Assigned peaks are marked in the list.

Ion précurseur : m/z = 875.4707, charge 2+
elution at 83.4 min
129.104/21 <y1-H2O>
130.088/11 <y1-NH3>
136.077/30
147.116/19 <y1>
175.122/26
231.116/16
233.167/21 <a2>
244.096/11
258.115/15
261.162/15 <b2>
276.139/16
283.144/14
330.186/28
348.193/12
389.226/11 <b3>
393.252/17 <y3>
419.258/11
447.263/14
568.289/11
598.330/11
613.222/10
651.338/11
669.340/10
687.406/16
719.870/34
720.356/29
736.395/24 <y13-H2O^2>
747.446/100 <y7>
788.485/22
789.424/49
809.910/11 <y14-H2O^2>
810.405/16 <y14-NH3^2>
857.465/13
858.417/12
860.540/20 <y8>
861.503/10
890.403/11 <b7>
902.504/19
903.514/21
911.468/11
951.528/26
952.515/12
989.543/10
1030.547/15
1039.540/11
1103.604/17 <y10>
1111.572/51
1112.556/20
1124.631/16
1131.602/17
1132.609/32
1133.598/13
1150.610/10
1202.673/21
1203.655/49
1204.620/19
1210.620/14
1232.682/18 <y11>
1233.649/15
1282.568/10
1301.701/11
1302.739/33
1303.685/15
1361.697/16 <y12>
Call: IFQEENEIPASVFVK
Est. probability: 0.99
PTMs: none
Molecular formula: C81H124N18O25
Monoisotopic mass: 1748.8985 Da
Cleavages seen: 8 of 14
Measured neutral mass: 1748.927 Da
Residues the ladder does not order: I1-F2, N6-E7, P9-V12, F13-V14

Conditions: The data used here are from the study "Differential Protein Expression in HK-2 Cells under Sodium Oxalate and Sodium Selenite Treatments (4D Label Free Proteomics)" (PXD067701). Sample source (organism): Homo sapiens. Sample details: strain: HK-2; material: cells. Peptides were produced with trypsin as the protease. Fragment spectra were generated by HCD and measured on Q Exactive.